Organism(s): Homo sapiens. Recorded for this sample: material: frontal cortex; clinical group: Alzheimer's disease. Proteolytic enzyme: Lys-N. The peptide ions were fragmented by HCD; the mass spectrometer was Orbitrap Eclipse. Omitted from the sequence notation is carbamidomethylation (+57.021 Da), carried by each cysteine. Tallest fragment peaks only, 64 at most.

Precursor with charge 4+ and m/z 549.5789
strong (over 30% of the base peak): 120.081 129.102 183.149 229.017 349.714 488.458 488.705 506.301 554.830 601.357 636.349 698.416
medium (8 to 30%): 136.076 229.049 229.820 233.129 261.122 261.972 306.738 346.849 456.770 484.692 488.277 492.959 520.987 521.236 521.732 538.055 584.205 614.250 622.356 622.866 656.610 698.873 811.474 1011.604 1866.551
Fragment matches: 698.416 y6, 129.102 y1-H2O, 506.301 b10(2+), 349.714 y6(2+), 636.349 b12(2+), 554.830 b11(2+), 601.357 y5, 1011.604 b10, 488.277 y4, 456.770 b9(2+), 136.076 Imm-Y
ID: KTRIAEVGGVPYLLPLVNQK
Assignment confidence: very likely
Alternatives: -
PTMs: none; Calculated mass: 2194.2838 Da; Explained intensity: 44%; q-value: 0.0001; Source protein: Ester hydrolase C11orf54 (C11orf54, Q9H0W9); Protein positions: 56-75; Stretches of unproven order: K1-G9, V17-K20